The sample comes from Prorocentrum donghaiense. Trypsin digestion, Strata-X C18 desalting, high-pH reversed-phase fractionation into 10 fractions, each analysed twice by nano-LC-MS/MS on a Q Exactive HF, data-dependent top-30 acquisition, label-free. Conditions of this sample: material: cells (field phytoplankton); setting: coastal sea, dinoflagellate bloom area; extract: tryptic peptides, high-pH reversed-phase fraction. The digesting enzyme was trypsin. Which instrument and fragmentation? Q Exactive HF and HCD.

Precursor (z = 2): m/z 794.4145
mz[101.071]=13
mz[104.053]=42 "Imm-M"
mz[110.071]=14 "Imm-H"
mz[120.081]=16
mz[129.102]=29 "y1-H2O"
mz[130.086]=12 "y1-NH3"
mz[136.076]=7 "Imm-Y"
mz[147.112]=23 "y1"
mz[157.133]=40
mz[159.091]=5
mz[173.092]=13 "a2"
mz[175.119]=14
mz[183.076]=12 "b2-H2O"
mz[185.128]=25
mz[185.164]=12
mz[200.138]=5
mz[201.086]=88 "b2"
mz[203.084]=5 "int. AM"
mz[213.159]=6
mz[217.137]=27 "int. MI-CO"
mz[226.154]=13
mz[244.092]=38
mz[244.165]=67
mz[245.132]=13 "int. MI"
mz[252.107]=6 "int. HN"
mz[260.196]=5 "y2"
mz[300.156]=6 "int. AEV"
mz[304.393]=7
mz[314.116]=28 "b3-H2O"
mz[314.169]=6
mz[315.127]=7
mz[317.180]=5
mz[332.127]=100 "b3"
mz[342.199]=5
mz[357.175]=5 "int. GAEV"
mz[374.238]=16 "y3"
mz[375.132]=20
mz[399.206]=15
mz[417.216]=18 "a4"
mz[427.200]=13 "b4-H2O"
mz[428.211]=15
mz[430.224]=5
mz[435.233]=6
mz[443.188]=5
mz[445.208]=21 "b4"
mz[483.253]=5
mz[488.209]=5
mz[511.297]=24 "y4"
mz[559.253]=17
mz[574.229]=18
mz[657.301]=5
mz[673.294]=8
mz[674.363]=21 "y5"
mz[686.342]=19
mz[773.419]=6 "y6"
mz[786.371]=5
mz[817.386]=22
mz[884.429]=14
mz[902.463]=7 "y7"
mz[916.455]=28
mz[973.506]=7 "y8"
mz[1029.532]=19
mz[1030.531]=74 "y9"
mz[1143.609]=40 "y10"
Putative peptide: EAMIIGAEVYHNLK [99%]
Modified residues: none
Chemical formula: C71H114N18O21S
Calculated mass: 1586.8127 Da
Precursor mass error: +1.1 ppm
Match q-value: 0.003
Source protein: phosphopyruvate hydratase (PCOR1329_LOCUS39405, A0ABN9TIL7)
Order not shown by the fragments: E1-A2